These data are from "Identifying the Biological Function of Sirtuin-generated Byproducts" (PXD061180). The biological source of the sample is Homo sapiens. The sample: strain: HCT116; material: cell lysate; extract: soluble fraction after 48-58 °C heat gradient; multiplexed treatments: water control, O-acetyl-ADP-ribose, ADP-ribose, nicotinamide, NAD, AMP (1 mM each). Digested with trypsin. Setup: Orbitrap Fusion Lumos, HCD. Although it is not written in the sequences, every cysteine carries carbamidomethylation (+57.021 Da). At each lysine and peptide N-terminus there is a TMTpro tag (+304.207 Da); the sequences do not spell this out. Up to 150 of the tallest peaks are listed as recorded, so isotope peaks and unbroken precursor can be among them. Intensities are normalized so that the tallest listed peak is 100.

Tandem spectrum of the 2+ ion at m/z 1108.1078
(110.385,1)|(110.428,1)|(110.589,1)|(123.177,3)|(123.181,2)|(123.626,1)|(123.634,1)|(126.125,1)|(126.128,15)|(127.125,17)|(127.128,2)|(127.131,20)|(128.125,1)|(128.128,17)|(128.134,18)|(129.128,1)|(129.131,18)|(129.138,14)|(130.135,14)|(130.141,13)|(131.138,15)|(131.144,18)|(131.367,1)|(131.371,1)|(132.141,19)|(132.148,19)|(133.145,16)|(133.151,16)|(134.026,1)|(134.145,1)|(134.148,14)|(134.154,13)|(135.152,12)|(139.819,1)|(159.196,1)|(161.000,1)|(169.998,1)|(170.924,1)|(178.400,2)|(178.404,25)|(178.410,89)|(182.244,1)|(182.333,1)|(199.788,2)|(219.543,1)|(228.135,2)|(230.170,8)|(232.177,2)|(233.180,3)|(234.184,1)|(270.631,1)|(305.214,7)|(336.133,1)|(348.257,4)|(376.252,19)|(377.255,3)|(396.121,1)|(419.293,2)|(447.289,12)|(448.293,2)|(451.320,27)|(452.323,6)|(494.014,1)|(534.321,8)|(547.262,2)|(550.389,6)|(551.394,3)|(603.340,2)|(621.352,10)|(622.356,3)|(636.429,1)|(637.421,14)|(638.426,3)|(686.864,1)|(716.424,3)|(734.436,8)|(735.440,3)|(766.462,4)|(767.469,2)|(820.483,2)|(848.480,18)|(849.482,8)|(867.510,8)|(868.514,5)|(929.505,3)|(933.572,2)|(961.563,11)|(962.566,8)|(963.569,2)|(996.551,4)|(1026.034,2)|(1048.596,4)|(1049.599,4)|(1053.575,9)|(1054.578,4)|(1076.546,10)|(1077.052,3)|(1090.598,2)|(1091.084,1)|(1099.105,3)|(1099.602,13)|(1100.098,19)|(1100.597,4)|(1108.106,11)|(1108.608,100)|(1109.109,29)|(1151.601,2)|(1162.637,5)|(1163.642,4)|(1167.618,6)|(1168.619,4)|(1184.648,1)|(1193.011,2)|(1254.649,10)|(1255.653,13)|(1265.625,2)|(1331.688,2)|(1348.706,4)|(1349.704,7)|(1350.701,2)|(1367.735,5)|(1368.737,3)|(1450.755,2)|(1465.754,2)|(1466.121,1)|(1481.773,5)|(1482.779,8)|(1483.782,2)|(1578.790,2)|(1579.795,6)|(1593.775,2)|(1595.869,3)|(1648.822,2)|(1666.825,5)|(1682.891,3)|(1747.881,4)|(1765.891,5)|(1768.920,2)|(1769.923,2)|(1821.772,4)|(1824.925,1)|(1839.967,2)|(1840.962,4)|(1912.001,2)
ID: AASSLNLSNGETESVK, near certain
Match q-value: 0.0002 | Protein: Mitogen-activated protein kinase kinase kinase kinase 4 (MAP4K4, O95819) | Position in protein: 798-813 | Precursor neutral mass: 2214.201 Da
Annotated peaks: 126.125 reporter; 126.128 reporter; 127.125 reporter; 127.128 reporter; 127.131 reporter; 128.125 reporter; 128.128 reporter; 128.134 reporter; 129.128 reporter; 129.131 reporter; 129.138 reporter; 130.135 reporter; 130.141 reporter; 131.138 reporter; 131.144 reporter; 132.141 reporter; 132.148 reporter; 133.145 reporter; 133.151 reporter; 134.145 reporter; 134.148 reporter; 134.154 reporter; 135.152 reporter; 228.135 int. LN; 305.214 whole tag; 348.257 a1; 376.252 b1; 377.255 b1 iso1; 419.293 a2; 447.289 b2; 448.293 b2 iso1; 451.320 y1; 452.323 y1 iso1; 534.321 b3; 550.389 y2; 551.394 y2 iso1; 603.340 b4-H2O; 621.352 b4; 622.356 b4 iso1; 637.421 y3; 638.426 y3 iso1; 716.424 b5-H2O; 734.436 b5; 735.440 b5 iso1; 766.462 y4; 767.469 y4 iso1; 820.483 a6; 848.480 b6; 849.482 b6 iso1; 867.510 y5; 868.514 y5 iso1; 933.572 a7; 961.563 b7; 962.566 b7 iso1; 963.569 b7 iso2; 996.551 y6; 1048.596 b8; 1049.599 b8 iso1; 1053.575 y7; 1054.578 y7 iso1; 1099.105 parent-H2O++; 1099.602 parent-NH3++; 1100.098 parent-NH3++ iso1; 1100.597 parent-NH3++ iso2; 1108.106 parent++; 1162.637 b9; 1163.642 b9 iso1; 1167.618 y8; 1168.619 y8 iso1; 1254.649 y9; 1255.653 y9 iso1; 1331.688 b11-NH3; 1348.706 b11; 1349.704 b11 iso1; 1350.701 b11 iso2; 1367.735 y10; 1368.737 y10 iso1; 1481.773 y11; 1482.779 y11 iso1; 1483.782 y11 iso2; 1578.790 b13; 1747.881 b15-NH3; 1768.920 y14; 1769.923 y14 iso1; 1839.967 y15; 1840.962 y15 iso1